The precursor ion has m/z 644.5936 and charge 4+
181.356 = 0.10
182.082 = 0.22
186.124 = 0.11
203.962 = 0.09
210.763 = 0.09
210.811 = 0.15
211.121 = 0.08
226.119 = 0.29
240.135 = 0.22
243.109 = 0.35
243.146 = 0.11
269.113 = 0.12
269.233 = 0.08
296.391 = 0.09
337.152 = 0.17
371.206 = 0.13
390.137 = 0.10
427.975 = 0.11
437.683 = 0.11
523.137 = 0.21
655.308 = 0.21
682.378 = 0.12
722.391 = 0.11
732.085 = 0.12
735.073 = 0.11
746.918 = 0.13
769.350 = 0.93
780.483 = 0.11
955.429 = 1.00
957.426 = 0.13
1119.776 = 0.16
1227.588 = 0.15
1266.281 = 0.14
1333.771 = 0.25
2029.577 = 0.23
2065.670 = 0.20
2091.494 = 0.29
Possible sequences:
1. KNQKFGFGGKKKGSKWNTRESY [0.90]
Formula: C116H179N35O32 | Monoisotopic mass: 2574.3455 Da | Intensity explained: 51% | Backbone bonds with an ion: 9 of 21 | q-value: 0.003 | Species: Homo sapiens | Precursor neutral mass: 2574.345 Da
Marked peaks: 182.082: y(1); 186.124: internal-GK; 226.119: b(2)-NH3; 243.109: internal-NQ; 243.146: b(2); 269.113: y(2); 371.206: b(3); 655.308: y(5); 746.918: b(14)²⁺; 769.350: y(6); 955.429: y(7); 1227.588: y(10)

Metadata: The sample material stems from Homo sapiens. Experimental condition: material: leukemic blasts; clinical group: acute myeloid leukemia; extract: MHC class I peptides. The analysis was done without digesting the sample with a protease. Instrument for these spectra: Q Exactive HF.